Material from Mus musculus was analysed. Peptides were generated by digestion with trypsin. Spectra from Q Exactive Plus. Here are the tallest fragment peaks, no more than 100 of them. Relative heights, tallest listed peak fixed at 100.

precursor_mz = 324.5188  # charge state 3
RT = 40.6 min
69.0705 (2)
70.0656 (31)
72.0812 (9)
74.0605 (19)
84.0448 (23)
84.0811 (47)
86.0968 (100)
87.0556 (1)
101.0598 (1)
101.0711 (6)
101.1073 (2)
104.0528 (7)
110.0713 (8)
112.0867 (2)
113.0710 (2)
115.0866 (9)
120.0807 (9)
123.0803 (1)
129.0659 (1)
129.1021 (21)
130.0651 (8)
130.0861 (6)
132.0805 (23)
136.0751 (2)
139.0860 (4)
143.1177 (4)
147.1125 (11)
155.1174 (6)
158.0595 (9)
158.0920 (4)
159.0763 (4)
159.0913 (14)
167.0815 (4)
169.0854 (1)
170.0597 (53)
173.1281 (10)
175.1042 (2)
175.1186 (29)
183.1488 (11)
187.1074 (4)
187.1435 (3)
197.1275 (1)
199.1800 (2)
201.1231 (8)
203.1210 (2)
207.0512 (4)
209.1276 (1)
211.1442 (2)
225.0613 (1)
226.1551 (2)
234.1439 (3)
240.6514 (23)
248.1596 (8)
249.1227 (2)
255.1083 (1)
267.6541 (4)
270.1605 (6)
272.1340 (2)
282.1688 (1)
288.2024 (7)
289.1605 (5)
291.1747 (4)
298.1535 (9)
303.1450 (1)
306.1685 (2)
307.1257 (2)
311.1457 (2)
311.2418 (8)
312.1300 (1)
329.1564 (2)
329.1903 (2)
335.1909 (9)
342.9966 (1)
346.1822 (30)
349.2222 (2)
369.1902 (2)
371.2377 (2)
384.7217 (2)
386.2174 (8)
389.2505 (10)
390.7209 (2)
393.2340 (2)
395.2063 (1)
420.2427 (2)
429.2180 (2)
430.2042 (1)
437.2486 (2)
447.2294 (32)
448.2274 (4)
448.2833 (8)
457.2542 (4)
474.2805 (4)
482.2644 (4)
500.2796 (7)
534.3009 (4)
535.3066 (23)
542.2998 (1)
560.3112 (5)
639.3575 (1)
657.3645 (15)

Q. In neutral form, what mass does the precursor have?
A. Evaluating 3 × (m/z − 1.00728) gives 970.535 Da.

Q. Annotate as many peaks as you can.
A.
* 70.0656 = immonium P
* 74.0605 = immonium T
* 84.0811 = immonium K-NH3
* 86.0968 = immonium L/I
* 87.0556 = immonium N
* 101.1073 = immonium K
* 112.0867 = immonium R-NH3
* 158.0920 = b2²⁺
* 159.0913 = immonium W
* 175.1186 = y1
* 272.1340 = y2-NH3
* 289.1605 = y2
* 298.1535 = b2-NH3
* 329.1564 = y3-NH3
* 329.1903 = y6²⁺
* 346.1822 = y3
* 384.7217 = y7-NH3²⁺
* 393.2340 = y7²⁺
* 395.2063 = b3-NH3
* 429.2180 = y4-H2O
* 430.2042 = y4-NH3
* 447.2294 = y4
* 542.2998 = y5-H2O
* 560.3112 = y5
* 639.3575 = y6-H2O
* 657.3645 = y6

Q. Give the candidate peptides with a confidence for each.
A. WKPITGNR (secure)

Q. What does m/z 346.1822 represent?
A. Ion: y3. m/z: 346.1822. Corresponds to the last 3 residues (GNR), charge 1+.